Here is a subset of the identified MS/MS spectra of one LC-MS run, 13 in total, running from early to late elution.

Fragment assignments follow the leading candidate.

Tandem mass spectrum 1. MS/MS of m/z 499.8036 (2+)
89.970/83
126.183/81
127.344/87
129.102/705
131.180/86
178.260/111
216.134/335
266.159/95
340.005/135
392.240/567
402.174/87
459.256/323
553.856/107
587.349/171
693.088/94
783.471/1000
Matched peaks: y7 at 783.471, y1-H2O at 129.102, y7++ at 392.240, b2 at 216.134, y4 at 459.256, y5 at 587.349
Top hit: SKPVKPTNK [fairly confident]
Calculated mass: 997.5920 Da

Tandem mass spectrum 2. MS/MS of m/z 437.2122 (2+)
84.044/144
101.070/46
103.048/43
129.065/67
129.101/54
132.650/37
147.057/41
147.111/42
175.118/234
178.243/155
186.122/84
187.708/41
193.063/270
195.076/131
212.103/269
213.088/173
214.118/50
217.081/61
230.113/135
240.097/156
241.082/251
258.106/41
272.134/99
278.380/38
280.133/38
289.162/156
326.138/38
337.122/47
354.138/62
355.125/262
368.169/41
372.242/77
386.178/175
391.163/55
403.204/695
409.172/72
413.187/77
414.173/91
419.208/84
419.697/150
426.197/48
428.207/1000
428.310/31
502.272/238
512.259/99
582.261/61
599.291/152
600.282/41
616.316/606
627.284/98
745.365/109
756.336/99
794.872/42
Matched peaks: precursor-H2O++ at 428.207, y3 at 403.204, y5 at 616.316, b3-NH3 at 355.125, b2-NH3 at 241.082, y4 at 502.272, y1 at 175.118, y3-NH3 at 386.178, y2 at 289.162, b2-H2O at 240.097, y5-NH3 at 599.291, E-H2O immonium at 84.044, a2 at 230.113, y6 at 745.365, y2-NH3 at 272.134, NV-CO internal at 186.122, b3-H2O at 354.138, NV internal at 214.118, a1 at 101.070, b2 at 258.106
Top hit: QENVNNR [confident]
Calculated mass: 872.4100 Da

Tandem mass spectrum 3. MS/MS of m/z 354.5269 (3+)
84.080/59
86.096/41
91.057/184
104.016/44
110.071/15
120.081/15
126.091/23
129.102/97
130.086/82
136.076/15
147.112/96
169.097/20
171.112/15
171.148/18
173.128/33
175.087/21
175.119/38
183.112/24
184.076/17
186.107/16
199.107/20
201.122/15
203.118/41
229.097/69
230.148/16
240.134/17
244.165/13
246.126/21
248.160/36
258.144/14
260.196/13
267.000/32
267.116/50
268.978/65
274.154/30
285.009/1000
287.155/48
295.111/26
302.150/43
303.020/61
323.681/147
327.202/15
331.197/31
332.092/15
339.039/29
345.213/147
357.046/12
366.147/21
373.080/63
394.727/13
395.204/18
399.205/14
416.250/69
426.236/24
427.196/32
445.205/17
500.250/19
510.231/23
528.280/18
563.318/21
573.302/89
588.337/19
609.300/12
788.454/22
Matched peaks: y1-H2O at 129.102, y1 at 147.112, y1-NH3 at 130.086, K-NH3 immonium at 84.080, L/I immonium at 86.096, y3 at 331.197, y7 at 788.454, a2 at 246.126, y5 at 588.337, y4++ at 230.148, y7++ at 394.727
Top hit: C[+71.0371]VSIEKPSK [fairly confident]

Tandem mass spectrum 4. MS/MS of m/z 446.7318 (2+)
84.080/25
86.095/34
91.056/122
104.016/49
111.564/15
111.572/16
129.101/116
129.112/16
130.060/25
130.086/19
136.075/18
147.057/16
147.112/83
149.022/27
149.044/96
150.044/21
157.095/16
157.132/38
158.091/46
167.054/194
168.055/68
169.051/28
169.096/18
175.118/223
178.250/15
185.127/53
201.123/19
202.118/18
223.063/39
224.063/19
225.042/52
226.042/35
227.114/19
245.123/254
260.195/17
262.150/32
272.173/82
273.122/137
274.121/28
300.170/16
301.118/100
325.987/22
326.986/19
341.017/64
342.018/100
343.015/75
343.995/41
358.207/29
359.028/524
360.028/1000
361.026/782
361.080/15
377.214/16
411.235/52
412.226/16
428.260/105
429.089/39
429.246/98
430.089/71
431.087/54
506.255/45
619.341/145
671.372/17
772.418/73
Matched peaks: y1 at 175.118, y5 at 619.341, y1-NH3 at 158.091, y4 at 506.255, L/I immonium at 86.095, b2 at 274.121, a1 at 147.057, R immonium at 129.112, y3 at 377.214
Top hit: C[+71.0371]VIETTR [fairly confident]

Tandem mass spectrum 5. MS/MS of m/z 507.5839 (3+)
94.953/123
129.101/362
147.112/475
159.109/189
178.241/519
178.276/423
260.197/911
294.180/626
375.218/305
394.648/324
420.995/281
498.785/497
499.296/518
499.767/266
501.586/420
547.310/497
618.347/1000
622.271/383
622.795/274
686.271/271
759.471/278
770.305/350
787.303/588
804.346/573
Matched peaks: y6 at 618.347, y2 at 260.197, b6-NH3 at 787.303, b6 at 804.346, y5 at 547.310, y1 at 147.112, precursor-H2O+++ at 501.586, b11-H2O++ at 622.271, y1-H2O at 129.101, y3 at 375.218
Top hit: QC[+71.0371]RDETVATADIK [fairly confident]

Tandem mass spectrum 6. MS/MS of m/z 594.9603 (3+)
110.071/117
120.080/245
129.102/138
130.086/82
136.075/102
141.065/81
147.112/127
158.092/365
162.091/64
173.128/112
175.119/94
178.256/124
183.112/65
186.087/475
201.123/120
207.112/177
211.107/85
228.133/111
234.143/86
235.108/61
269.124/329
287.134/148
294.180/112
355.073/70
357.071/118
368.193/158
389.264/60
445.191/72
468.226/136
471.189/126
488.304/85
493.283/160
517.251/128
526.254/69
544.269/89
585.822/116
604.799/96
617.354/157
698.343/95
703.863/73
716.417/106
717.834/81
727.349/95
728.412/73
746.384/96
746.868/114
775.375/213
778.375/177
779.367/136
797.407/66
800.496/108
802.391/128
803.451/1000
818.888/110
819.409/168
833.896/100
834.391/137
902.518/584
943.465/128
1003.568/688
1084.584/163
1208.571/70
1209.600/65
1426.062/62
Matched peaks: F immonium at 120.080, y12++ at 778.375, y1-H2O at 129.102, y13-NH3++ M+1 at 834.391, y3 at 468.226, y6-NH3 at 779.367, y7 at 943.465, y1 at 147.112, H immonium at 110.071, y2 at 294.180, b2 at 228.133, b13++ at 818.888, y13-NH3++ at 833.896, y9++ at 604.799, b2-NH3 at 211.107, y1-NH3 at 130.086, y9 at 1208.571
Top hit: VQM[+15.9949]SIHQFTNIC[+71.0371]FK [fairly confident]

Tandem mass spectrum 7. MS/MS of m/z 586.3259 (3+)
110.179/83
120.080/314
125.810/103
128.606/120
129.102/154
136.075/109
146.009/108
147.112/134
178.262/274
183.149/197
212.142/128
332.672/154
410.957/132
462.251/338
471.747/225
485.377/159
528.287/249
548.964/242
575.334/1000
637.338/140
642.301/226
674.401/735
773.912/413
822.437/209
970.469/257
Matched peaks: y4 at 575.334, y5 at 674.401, y13++ at 773.912, y3 at 462.251, b9 at 970.469, y14++ at 822.437, a2 at 183.149
Top hit: LPSVEKDSNIVILC[+71.0371]R [fairly confident]

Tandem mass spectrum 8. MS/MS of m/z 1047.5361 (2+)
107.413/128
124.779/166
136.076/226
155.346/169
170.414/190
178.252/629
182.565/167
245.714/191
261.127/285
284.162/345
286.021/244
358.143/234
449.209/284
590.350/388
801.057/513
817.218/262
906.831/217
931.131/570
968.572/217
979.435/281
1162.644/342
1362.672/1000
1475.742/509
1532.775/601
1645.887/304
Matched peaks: y12 at 1362.672, y14 at 1532.775, y13 at 1475.742, y5 at 590.350, b3-H2O at 284.162, y15 at 1645.887, IM[Oxidation] internal at 261.127, b4 at 449.209
Top hit: TSIM[Oxidation]LGLGETDEQITQTLK [fairly confident]
Calculated mass: 2093.0562 Da

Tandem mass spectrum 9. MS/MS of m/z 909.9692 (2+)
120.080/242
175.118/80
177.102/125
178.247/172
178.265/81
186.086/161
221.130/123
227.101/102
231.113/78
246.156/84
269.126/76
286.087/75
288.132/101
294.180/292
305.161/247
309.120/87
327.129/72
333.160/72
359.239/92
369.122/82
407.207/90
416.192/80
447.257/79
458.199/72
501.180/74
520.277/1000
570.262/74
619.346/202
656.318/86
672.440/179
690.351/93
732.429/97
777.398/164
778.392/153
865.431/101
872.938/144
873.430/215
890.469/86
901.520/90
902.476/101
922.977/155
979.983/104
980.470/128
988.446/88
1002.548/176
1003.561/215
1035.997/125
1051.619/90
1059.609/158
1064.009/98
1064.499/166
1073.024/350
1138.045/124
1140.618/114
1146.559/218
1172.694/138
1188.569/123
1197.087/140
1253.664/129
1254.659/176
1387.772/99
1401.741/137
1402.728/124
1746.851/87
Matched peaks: y4 at 520.277, y2 at 294.180, F immonium at 120.080, y5 at 619.346, y9 at 1059.609, y10 at 1172.694, y12 at 1387.772, y6 at 732.429, b8 at 988.446, b2-H2O at 286.087, b4-H2O at 501.180
Top hit: EC[+71.0371]QSQLDIVIVPEFK [fairly confident]

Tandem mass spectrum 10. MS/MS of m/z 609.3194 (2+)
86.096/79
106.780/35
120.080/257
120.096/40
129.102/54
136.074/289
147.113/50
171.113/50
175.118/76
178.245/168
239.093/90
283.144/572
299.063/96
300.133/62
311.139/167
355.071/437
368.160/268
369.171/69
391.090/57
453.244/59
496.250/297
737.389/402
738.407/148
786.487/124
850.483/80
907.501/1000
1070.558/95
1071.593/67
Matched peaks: y8 at 907.501, a2 at 283.144, y6 at 737.389, y4 at 496.250, Y immonium at 136.074, b3 at 368.160, F immonium at 120.080, b2 at 311.139, y9 at 1070.558, y7 at 850.483, L/I immonium at 86.096, y1 at 175.118, GL internal at 171.113
Top hit: FYGLQLFSSR [confident]
Calculated mass: 1216.6241 Da

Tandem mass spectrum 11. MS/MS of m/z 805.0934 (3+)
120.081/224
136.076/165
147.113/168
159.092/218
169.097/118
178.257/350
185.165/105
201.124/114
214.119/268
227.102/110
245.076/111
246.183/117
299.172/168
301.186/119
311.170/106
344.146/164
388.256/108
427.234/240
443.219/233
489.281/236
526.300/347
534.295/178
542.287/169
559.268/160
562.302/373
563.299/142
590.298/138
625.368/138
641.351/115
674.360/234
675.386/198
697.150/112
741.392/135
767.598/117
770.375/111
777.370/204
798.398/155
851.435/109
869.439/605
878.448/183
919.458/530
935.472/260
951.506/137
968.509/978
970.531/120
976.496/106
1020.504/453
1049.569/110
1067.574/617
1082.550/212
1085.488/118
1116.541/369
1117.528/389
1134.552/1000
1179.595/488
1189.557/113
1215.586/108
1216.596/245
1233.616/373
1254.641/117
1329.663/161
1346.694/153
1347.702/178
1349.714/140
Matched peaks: y10 at 1134.552, b9 at 968.509, b10 at 1067.574, b8 at 869.439, y8 at 919.458, y9 at 1020.504, y10-NH3 at 1117.528, y5 at 562.302, y11 at 1233.616, y10-H2O at 1116.541, b5 at 526.300, VN internal at 214.119, y11-NH3 at 1216.596, b4 at 427.234, y6 at 675.386, y12 M+1 at 1347.702, b3 at 299.172, y1 at 147.113, VDE internal at 344.146, y12-NH3 at 1329.663, y10-NH3++ at 559.268, y12 at 1346.694, b6 at 625.368, y2 at 246.183, DE internal at 245.076, b10-H2O at 1049.569, b8-H2O at 851.435, y4 at 388.256
Top hit: VAQQVVDEVVLVNTDEIC[+71.0371]AAVK [fairly confident]

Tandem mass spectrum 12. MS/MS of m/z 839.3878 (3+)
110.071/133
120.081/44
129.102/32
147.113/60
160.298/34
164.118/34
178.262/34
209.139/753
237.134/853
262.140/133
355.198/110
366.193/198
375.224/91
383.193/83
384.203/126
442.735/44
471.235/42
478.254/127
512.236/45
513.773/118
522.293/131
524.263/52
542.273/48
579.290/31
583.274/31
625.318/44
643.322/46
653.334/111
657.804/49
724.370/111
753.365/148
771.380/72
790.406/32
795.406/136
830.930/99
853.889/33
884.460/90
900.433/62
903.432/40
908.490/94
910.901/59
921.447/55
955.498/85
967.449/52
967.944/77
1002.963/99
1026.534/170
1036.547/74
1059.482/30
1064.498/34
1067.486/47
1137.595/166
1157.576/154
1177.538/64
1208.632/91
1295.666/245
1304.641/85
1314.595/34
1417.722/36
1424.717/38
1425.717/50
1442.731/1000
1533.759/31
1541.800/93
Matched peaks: y6 at 753.365, H immonium at 110.071, a4 at 355.198, y16++ at 1002.963, b4 at 383.193, y15++ M+1 at 967.944, y9 at 1177.538, y7 at 900.433, y14++ at 910.901, y15++ at 967.449, y10++ at 657.804, y17++ at 1067.486, b5 at 512.236, F immonium at 120.081, y10 at 1314.595, b6 at 583.274
Top hit: [Gln->pyro-Glu]-QTGLEALDYDIHNYFPQHSER [fairly confident]
Calculated mass: 2515.1404 Da
Further peaks fit a co-eluting peptide: HVFSATQLAAMFIDK, 2+, precursor 839.94. Ions: y1 at 147.113, b2 at 237.134, y2 at 262.140, y3 at 375.224, b3 at 384.203, b4 at 471.235, y4 at 522.293, b5 at 542.273, b6 at 643.322, y5 at 653.334, y6 at 724.370, b7 at 771.380, y7 at 795.406, b8 at 884.460, y8 at 908.490, b9 at 955.498, b10 at 1026.534, y9 at 1036.547, y10 at 1137.595, b11 at 1157.576, y11 at 1208.632, y12 at 1295.666, b12 at 1304.641, b13 at 1417.722, y13 at 1442.731, y14 at 1541.800

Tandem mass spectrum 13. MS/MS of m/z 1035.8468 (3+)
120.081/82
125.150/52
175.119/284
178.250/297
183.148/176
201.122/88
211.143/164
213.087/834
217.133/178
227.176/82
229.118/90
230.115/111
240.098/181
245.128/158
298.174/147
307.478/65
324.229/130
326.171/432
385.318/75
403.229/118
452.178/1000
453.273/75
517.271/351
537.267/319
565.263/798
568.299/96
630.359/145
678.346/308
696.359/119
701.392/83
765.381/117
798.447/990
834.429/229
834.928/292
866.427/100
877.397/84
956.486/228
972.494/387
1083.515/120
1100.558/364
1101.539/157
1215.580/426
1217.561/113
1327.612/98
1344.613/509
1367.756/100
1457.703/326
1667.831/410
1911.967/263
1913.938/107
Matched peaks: b4 at 452.178, y7 at 798.447, PD internal at 213.087, b5 at 565.263, y11 at 1344.613, PDL internal at 326.171, y10 at 1215.580, y14 at 1667.831, y8 at 972.494, y9 at 1100.558, y4 at 517.271, y12 at 1457.703, a5 at 537.267, b6 at 678.346, y14++ M+1 at 834.928, y1 at 175.119, y16 at 1911.967, y14++ at 834.429, y16++ at 956.486, b2 at 240.098, PF-CO internal at 217.133, PI-CO internal at 183.148, PI internal at 211.143, PF internal at 245.128, y5 at 630.359, PIL internal at 324.229, y9-NH3 at 1083.515, PILEDQ internal at 696.359, y3 at 403.229, b7 at 765.381, QT internal at 230.115, y11-NH3 at 1327.612, PILED internal at 568.299, DL internal at 229.118, LS internal at 201.122, b8-NH3 at 877.397, y6 at 701.392, LL internal at 227.176, F immonium at 120.081, PILE internal at 453.273
Top hit: [-17.0265]-QQPDLLSEQTAPFPILEDQC[+71.0371]PALNLDR [fairly confident]

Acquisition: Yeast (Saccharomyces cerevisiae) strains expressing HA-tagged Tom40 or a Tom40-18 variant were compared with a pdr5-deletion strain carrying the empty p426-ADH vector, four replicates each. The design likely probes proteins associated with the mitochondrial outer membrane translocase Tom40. Recorded for this sample: organism: Saccharomyces cerevisiae. The proteins had been digested by trypsin. Ion dissociation was performed by HCD.